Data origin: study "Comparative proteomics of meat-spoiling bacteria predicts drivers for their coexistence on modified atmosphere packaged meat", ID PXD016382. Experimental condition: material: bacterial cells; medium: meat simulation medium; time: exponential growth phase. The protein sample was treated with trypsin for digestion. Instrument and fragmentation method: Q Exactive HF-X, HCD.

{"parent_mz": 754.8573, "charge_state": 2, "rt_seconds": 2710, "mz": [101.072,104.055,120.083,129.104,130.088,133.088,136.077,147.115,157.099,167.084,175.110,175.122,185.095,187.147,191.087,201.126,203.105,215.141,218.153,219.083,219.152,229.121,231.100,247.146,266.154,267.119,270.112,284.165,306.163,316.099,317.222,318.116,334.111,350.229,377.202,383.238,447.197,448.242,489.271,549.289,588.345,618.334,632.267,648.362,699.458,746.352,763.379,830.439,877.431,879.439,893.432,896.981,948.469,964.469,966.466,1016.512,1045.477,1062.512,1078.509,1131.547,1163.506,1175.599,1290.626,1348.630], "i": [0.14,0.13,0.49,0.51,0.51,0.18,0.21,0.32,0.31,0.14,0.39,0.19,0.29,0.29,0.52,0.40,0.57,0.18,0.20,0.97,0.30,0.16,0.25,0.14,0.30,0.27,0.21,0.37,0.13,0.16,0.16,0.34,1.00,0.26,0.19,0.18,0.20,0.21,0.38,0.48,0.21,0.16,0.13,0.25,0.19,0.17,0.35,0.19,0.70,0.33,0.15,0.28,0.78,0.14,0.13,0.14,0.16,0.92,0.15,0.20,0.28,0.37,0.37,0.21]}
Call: M(ox)ADLNANDVTAAMR
Estimated confidence: confident, 99%
Mods: oxidation on M1; Calculated monoisotopic mass: 1507.6759 Da; Error: +16.0 ppm; Protein's organism: Leuconostoc gasicomitatum; Residues whose order the peaks leave open: M1-A2
What each peak is:
- b3, 334.111
- b2, 219.083
- y10, 1062.512
- y9, 948.469
- y8, 877.431
- a2, 191.087
- y5, 549.289
- internal VT, 201.126
- y12, 1290.626
- y11, 1175.599
- y7, 763.379
- y6, 648.362
- y4, 448.242
- b3-CH4SO, 270.112
- b4, 447.197
- y1, 175.122
- y3, 377.202
- b3-H2O, 316.099
- internal DL, 229.121
- immonium M, 104.055
- y2, 306.163